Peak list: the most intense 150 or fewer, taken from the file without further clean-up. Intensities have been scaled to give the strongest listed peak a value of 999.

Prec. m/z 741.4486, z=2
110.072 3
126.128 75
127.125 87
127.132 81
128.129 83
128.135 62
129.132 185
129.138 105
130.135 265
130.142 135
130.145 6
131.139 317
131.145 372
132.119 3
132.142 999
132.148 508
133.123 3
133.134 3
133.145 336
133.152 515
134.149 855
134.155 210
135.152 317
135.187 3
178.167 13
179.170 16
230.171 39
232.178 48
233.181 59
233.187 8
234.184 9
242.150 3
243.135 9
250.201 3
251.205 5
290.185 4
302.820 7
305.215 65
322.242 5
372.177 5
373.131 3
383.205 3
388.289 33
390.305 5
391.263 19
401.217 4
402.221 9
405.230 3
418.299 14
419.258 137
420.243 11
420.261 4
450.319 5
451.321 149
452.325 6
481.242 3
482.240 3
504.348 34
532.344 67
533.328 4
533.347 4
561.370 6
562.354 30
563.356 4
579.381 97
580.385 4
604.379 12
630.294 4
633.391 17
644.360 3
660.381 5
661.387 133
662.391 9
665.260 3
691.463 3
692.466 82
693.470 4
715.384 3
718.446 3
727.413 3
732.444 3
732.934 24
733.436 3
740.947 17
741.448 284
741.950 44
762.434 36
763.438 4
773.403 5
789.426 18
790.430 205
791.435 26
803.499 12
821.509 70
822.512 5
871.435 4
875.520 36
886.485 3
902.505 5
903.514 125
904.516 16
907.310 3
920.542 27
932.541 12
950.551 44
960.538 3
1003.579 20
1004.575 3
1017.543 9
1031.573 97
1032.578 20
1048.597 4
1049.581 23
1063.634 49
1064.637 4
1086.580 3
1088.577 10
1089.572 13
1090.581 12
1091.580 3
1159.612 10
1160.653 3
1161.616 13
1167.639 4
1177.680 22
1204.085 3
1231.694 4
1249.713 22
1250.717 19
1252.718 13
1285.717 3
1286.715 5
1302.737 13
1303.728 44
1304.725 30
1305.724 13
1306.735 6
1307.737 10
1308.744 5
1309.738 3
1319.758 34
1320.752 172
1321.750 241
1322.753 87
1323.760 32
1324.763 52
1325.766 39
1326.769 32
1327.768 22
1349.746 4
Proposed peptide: [+304.2071]-NLEELQK[+304.2071] (confidence 99%)
PTMs: a TMTpro tag on the N-terminus and a TMTpro tag on K7
Elemental formula: C53[13C]14H114N12[15N]4O20
Calculated mass: 1480.8746 Da
Precursor mass error: +5.4 ppm
Intensity explained: 84%
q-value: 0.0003
Ion assignments: 451.321 (y1), 579.381 (y2), 692.466 (y3), 821.509 (y4), 950.551 (y5), 1063.634 (y6), 419.258 (b1), 532.344 (b2), 661.387 (b3), 790.430 (b4), 903.514 (b5), 1031.573 (b6), 561.370 (y2-H2O), 562.354 (y2-NH3), 803.499 (y4-H2O), 932.541 (y5-H2O), 644.360 (b3-NH3), 773.403 (b4-NH3), 886.485 (b5-NH3), 391.263 (a1), 504.348 (a2), 633.391 (a3), 762.434 (a4), 875.520 (a5), 1003.579 (a6), 732.444 (p-H2O++), 732.934 (p-NH3++), 741.448 (p++), 242.150 (int(LQ)), 243.135 (int(LE)), 372.177 (int(LEE)), 305.215 (intact tag), 126.128 (reporter ion), 127.125 (reporter ion), 127.132 (reporter ion), 128.129 (reporter ion), 128.135 (reporter ion), 129.132 (reporter ion), 129.138 (reporter ion), 130.135 (reporter ion), 130.142 (reporter ion), 130.145 (reporter ion), 131.139 (reporter ion), 131.145 (reporter ion), 132.142 (reporter ion), 132.148 (reporter ion), 133.145 (reporter ion), 133.152 (reporter ion), 134.149 (reporter ion), 134.155 (reporter ion), 135.152 (reporter ion), 420.261 (b1 isotope), 452.325 (y1 isotope), 533.347 (b2 isotope), 563.356 (y2-NH3 isotope), 580.385 (y2 isotope), 662.391 (b3 isotope), 693.470 (y3 isotope), 733.436 (p-NH3++ isotope), 741.950 (p++ isotope), 763.438 (a4 isotope), 791.435 (b4 isotope), 822.512 (y4 isotope), 904.516 (b5 isotope), 1004.575 (a6 isotope), 1032.578 (b6 isotope), 1064.637 (y6 isotope)

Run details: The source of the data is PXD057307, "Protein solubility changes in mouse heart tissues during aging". Sampled organism(s): Mus musculus. Experimental condition: material: heart tissue; fraction: 31. The proteins had been digested by trypsin. Measured on Q Exactive HF (HCD).